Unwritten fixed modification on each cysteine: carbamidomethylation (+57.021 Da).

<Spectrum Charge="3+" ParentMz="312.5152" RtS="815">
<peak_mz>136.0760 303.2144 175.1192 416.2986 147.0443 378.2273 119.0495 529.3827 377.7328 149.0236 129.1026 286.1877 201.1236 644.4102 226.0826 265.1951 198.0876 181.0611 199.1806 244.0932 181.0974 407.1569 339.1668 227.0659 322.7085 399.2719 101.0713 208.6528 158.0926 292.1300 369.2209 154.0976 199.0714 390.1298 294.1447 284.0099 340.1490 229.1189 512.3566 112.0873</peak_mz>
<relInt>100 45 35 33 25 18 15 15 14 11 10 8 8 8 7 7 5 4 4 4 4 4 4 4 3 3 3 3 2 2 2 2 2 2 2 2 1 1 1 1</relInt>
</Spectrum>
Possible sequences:
#1 YQDLIKR | 99%
Formula: C42H70N12O12
Theoretical neutral mass: 934.5236 Da
Explained intensity: 76%
Backbone bonds with an ion: 5 of 6
Protein: Small ribosomal subunit protein uS15 (rpsO, Q9KU77)
Residues: 78-84
Organism: Vibrio cholerae
Order taken from the database: Y1-Q2
Labelled peaks:
imm(Q) 101.0713
imm(R-NH3) 112.0873
imm(Y) 136.0760
y1-NH3 158.0926
y1 175.1192
int(DL-CO) 201.1236
y3²⁺ 208.6528
int(DL) 229.1189
int(QD) 244.0932
y4²⁺ 265.1951
y2-NH3 286.1877
b2 292.1300
y2 303.2144
y5²⁺ 322.7085
y6-H2O²⁺ 377.7328
y6-NH3²⁺ 378.2273
b3-NH3 390.1298
y3-NH3 399.2719
b3 407.1569
y3 416.2986
y4-NH3 512.3566
y4 529.3827
y5 644.4102

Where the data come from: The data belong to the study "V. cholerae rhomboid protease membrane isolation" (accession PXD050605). organism=Vibrio cholerae O1 biovar El Tor str. N16961. Cells lysed by French Press, membranes pelleted by ultracentrifugation, SDS-PAGE gel cut into 10 bands, in-gel trypsin digestion, nanoLC-MS/MS on Orbitrap Fusion Lumos, data-dependent acquisition. Recorded for this sample: strain: N16961; material: membrane fraction; fraction: gel band 10. Protein digestion was performed with trypsin. The instrument was Orbitrap Fusion Lumos.